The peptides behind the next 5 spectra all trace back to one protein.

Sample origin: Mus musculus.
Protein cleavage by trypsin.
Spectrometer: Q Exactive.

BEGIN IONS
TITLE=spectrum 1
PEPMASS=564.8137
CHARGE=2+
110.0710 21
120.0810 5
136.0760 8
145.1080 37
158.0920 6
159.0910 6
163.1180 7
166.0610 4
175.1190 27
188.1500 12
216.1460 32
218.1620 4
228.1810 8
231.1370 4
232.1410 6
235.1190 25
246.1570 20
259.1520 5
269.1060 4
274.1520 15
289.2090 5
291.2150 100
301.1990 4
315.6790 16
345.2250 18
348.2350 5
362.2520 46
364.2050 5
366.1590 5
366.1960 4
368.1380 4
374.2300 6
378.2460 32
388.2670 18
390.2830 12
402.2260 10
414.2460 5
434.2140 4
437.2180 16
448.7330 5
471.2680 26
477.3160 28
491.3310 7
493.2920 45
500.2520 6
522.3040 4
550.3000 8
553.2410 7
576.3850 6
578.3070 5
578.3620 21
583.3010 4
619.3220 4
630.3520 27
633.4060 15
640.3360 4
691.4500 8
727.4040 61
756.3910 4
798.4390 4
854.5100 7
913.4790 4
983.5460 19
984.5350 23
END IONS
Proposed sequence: [+144.1021]-AWPHMAK[+144.1021] [very high, 99%]
Peak identities: Imm-H = 110.0710; intact tag = 145.1080; Imm-W = 159.0910; a1 = 188.1500; b1 = 216.1460; int PH = 235.1190; int HM = 269.1060; y1 = 291.2150; y4²⁺ = 315.6790; y2-NH3 = 345.2250; y2 = 362.2520; y5²⁺ = 364.2050; int PHM = 366.1590; a2 = 374.2300; b2 = 402.2260; y6-NH3²⁺ = 448.7330; y3 = 493.2920; y4 = 630.3520; y5 = 727.4040; y6 = 913.4790

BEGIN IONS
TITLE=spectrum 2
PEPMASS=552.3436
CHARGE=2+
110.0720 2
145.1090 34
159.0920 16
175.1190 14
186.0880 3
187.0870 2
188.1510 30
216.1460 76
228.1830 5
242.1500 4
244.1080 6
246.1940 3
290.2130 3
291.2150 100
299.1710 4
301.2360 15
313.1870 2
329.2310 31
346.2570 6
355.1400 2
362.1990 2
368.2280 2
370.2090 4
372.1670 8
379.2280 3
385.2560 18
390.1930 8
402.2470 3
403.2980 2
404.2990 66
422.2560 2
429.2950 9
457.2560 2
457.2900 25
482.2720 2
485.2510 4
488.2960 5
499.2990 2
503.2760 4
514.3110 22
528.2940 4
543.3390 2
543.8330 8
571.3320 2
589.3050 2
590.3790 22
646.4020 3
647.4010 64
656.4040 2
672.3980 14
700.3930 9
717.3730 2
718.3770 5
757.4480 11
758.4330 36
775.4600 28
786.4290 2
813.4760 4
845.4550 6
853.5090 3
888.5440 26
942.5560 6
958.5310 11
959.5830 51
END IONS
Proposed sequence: [+144.1021]-AIQGWLK[+144.1021] [very high, 99%]
Peak identities: intact tag = 145.1090; Imm-W = 159.0920; int QG = 186.0880; a1 = 188.1510; b1 = 216.1460; int IQ = 242.1500; int GW = 244.1080; y1 = 291.2150; int IQG = 299.1710; a2 = 301.2360; b2 = 329.2310; int QGW = 372.1670; y2 = 404.2990; a3 = 429.2950; b3 = 457.2900; int IQGW = 485.2510; b4 = 514.3110; p-H2O²⁺ = 543.3390; p-NH3²⁺ = 543.8330; y3 = 590.3790; y4 = 647.4010; a5 = 672.3980; b5 = 700.3930; y5-NH3 = 758.4330; y5 = 775.4600; b6 = 813.4760; y6 = 888.5440

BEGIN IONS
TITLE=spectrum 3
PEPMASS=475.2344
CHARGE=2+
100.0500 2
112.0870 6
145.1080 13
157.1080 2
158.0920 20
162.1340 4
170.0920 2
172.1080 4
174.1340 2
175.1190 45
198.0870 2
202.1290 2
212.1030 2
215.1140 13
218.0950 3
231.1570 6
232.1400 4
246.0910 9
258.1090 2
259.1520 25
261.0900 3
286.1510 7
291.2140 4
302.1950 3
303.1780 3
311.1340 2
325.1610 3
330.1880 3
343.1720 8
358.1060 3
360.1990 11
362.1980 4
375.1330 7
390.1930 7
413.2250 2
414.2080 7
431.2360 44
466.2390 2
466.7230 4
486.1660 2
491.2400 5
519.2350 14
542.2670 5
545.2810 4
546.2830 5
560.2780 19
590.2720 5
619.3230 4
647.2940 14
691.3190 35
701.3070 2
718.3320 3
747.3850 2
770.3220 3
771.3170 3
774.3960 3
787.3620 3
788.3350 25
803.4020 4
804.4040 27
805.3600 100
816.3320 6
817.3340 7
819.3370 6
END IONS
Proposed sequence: [+144.1021]-NMEAGAGR [very high, 99%]
Peak identities: Imm-R-NH3 = 112.0870; intact tag = 145.1080; y1-H2O = 157.1080; y1-NH3 = 158.0920; y1 = 175.1190; y2-NH3 = 215.1140; a1 = 231.1570; y2 = 232.1400; int EAG = 258.1090; b1 = 259.1520; int ME = 261.0900; y3-NH3 = 286.1510; y3 = 303.1780; y4-NH3 = 343.1720; y4 = 360.1990; a2 = 362.1980; b2 = 390.1930; y5-NH3 = 414.2080; y5 = 431.2360; p-NH3²⁺ = 466.7230; a3 = 491.2400; b3 = 519.2350; y6-H2O = 542.2670; y6 = 560.2780; b4 = 590.2720; b5 = 647.2940; y7 = 691.3190; b6-NH3 = 701.3070; b6 = 718.3320

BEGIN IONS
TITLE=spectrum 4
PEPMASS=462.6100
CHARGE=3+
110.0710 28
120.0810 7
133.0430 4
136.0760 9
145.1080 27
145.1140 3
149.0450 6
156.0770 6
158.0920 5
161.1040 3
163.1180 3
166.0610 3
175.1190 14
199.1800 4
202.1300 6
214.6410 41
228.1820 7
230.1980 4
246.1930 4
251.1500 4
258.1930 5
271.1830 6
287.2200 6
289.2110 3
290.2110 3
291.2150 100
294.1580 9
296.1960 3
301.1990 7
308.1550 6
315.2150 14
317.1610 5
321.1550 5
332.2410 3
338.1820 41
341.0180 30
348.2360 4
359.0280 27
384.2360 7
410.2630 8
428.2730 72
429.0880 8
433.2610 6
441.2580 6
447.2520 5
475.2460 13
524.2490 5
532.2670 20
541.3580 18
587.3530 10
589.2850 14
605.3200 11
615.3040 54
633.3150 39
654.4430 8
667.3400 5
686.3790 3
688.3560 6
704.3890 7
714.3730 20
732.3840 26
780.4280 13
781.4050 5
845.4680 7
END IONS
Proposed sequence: [+144.1021]-GLC[+57.0215]GTVLIHK[+144.1021] [very high, 99%]
Peak identities: Imm-H = 110.0710; Imm-C(cam) = 133.0430; intact tag = 145.1080; b1 = 202.1300; y2²⁺ = 214.6410; int IH = 251.1500; y3²⁺ = 271.1830; a2 = 287.2200; y1 = 291.2150; b2 = 315.2150; y2-H2O = 410.2630; y2 = 428.2730; a3 = 447.2520; b3 = 475.2460; b4 = 532.2670; y3 = 541.3580; a5 = 605.3200; b5-H2O = 615.3040; b5 = 633.3150; y4 = 654.4430; a6 = 704.3890; b6-H2O = 714.3730; b6 = 732.3840; b7 = 845.4680

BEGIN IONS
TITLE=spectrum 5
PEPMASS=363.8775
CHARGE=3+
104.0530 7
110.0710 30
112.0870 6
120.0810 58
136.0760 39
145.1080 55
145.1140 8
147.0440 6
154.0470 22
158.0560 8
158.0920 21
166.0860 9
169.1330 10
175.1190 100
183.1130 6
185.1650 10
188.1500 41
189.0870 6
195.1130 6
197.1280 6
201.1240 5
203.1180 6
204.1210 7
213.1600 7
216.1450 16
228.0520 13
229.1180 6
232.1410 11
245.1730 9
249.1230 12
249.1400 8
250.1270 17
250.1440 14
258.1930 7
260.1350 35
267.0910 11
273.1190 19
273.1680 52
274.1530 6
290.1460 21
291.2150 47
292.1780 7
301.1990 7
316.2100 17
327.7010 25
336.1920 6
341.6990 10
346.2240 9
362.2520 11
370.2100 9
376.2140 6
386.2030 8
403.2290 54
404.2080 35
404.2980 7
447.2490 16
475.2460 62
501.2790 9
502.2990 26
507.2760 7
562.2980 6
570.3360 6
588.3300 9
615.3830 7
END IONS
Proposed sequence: [+144.1021]-QMALVLDR [very high, 99%]
Peak identities: Imm-M = 104.0530; Imm-R-NH3 = 112.0870; intact tag = 145.1080; y1-NH3 = 158.0920; y1 = 175.1190; a1 = 245.1730; y2-NH3 = 273.1190; b1 = 273.1680; y2 = 290.1460; a2 = 376.2140; y3 = 403.2290; b2 = 404.2080; a3 = 447.2490; b3 = 475.2460; y4 = 502.2990; b4 = 588.3300; y5 = 615.3830

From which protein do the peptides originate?
Triokinase/FMN cyclase (Tkfc, Q8VC30).

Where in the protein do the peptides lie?
GLCGTVLIHK (153-162), AWPHMAK (335-341), QMALVLDR (373-380), AIQGWLK (414-420), NMEAGAGR (536-543).

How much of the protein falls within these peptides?
The peptides cover 40 of the 578 residues, i.e. 7%.